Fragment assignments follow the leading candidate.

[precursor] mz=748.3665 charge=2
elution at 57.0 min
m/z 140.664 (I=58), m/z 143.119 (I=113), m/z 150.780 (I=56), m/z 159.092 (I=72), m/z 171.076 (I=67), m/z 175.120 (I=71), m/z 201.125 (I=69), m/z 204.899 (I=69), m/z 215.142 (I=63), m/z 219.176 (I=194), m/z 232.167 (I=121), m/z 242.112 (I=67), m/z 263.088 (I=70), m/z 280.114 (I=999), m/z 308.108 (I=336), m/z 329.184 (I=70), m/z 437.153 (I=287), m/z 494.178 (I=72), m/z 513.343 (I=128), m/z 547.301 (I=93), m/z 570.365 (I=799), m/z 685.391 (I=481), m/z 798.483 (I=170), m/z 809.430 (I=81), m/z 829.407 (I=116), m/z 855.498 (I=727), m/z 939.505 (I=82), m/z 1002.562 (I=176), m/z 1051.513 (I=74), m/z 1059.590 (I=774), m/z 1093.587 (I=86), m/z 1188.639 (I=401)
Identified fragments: -
ID: not identified
Observed mass: 1494.718 Da

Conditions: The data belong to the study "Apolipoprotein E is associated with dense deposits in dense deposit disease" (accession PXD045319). Sample source (organism): Homo sapiens. Recorded for this sample: material: laser-microdissected glomeruli (FFPE kidney biopsy); clinical group: dense deposit disease. Proteolytic enzyme: trypsin.